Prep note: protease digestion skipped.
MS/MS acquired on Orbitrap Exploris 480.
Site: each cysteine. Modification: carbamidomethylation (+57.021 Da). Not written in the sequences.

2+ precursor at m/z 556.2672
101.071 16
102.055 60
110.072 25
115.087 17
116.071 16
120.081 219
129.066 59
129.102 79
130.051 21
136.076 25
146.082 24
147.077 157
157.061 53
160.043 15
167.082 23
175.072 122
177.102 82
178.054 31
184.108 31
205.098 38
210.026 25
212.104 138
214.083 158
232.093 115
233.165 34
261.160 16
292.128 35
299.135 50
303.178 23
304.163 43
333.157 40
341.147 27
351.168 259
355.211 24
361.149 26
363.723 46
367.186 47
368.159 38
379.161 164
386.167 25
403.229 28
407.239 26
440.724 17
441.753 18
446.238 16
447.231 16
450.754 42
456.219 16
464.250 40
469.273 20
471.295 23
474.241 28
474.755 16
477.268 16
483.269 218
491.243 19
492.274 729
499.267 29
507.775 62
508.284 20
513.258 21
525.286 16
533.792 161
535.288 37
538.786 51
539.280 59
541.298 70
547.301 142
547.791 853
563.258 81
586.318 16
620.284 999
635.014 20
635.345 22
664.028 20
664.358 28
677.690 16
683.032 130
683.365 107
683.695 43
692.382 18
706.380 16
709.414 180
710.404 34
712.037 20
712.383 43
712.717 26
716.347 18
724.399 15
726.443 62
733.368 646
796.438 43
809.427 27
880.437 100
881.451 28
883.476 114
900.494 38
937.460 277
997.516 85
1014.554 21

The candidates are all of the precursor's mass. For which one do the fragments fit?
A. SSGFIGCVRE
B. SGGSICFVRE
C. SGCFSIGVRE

Option A. Per candidate, the matched b and y ions number 12 for A, 2 for B and 2 for C.

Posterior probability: 0.99
Fragment annotation: 102.06 E immonium, 120.08 F immonium, 130.05 y1-H2O, 147.08 a2, 157.06 b2-H2O, 175.07 b2, 214.08 b3-H2O, 232.09 b3, 292.13 internal SGF, 304.16 y2, 351.17 a4, 361.15 b4-H2O, 367.19 y6++, 379.16 b4, 403.23 y3, 440.72 y7++, 474.24 b5-H2O, 563.26 y4, 620.28 y5, 716.35 y6-NH3, 733.37 y6, 880.44 y7, 937.46 y8